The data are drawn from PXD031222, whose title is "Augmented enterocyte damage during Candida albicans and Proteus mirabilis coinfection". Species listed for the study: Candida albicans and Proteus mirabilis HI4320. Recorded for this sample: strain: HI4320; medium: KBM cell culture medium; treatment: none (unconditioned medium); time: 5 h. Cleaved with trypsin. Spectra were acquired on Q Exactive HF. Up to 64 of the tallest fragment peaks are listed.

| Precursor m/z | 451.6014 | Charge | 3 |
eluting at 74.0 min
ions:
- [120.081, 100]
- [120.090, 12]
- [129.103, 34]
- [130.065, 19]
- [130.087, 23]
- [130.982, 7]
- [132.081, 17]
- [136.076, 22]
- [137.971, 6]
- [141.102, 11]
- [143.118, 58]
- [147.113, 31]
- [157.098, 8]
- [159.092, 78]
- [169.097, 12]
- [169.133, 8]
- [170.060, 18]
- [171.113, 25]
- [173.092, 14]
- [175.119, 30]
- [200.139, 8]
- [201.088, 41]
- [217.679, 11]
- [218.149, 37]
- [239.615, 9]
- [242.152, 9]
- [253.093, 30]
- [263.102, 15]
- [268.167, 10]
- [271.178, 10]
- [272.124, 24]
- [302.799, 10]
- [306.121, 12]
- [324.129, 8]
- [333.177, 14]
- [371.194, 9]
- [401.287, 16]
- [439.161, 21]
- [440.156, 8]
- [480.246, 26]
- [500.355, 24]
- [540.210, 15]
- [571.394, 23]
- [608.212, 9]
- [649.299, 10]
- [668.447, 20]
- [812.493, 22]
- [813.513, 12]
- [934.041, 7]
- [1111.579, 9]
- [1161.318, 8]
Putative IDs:
1. AVAEAVGSPAVIIR: almost certain
Mods: none | Formula: C60H105N17O18 | Calculated monoisotopic mass: 1351.7823 Da | Backbone bonds with an ion: 9 of 13 | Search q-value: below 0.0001 | Protein: Phosphoenolpyruvate-protein phosphotransferase (ptsI, B4EZR7) | Location: 319-332 | Protein's organism: Proteus mirabilis | Observed mass: 1351.782 Da | Stretches of unproven order: A1-V2, A5-V6, G7-S8
Labelled peaks: a2 = 143.118 | y1 = 175.119 | b2 = 171.113 | internal AEA = 272.124 | y4 = 500.355 | y5 = 571.394 | y8 = 812.493 | y6 = 668.447 | y3 = 401.287 | internal PAV = 268.167 | y2-17 = 271.178 | b3 = 242.152 | b4 = 371.194
Likely also present: ADHDTFWFDAK, 3+, precursor 451.54. Ions: y1 = 147.113 | y2 = 218.149 | b3 = 324.129 | y3 = 333.177 | b4 = 439.161 | y4 = 480.246 | b5 = 540.210